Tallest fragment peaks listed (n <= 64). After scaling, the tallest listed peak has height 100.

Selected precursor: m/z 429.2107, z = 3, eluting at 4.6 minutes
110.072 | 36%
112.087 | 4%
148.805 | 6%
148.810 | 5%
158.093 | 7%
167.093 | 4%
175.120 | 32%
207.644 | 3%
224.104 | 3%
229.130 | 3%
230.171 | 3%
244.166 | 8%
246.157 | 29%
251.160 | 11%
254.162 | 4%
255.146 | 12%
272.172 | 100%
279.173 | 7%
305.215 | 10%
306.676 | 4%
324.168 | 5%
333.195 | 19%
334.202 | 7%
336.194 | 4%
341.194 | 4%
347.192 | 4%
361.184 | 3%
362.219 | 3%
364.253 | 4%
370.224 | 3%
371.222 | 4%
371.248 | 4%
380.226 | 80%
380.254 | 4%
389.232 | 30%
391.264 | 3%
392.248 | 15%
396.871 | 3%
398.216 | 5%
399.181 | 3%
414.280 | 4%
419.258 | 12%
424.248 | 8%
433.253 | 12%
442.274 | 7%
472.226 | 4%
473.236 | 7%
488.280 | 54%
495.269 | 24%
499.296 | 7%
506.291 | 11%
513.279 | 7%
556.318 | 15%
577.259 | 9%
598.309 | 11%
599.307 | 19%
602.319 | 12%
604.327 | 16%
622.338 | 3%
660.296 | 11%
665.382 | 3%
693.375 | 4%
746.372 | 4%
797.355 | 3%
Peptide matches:
1. (+304.21)-HGGHPGS(+79.97)PR - 99%
Modified residues: a TMTpro tag on the N-terminus and phosphorylation on S7 | Elemental formula: C45[13C]7H82N17[15N]2O17P | Precursor mass error: +4.2 ppm | Intensity explained: 37% | Bonds covered: 6 of 8 | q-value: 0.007 | Protein: Proline-rich transmembrane protein 2 (Prrt2, E9PUL5) | Protein positions: 238-246 | Precursor neutral mass: 1284.610 Da | Cleavage: one end was not made by the enzyme | Order not shown by the fragments: P5-S7
Fragment annotation: 272.172 y2, 110.072 immonium H, 175.120 y1, 495.269 y5-H3PO4, 556.318 b3, 255.146 y2-NH3, 305.215 tag ion, 499.296 b2, 442.274 b1, 158.093 y1-NH3, 398.216 y4-H3PO4, 746.372 y8-H3PO4, 414.280 a1, 693.375 b4, 112.087 immonium R-NH3, 254.162 y2-H2O, 341.194 y3-H3PO4, 347.192 b4++, 665.382 a4

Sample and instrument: Source species: Mus musculus. Experimental condition: strain: C57BL/6J; material: substantia nigra; extract: phosphopeptide enrichment (Fe-NTA); method: TMTpro multiplex, Orbitrap LC-MS/MS; mixed conditions: alpha-synuclein monomer or preformed fibril injection, normoxia (21% oxygen) or hypoxia (11% oxygen). Cleavage enzyme: trypsin. MS/MS fragmentation: HCD.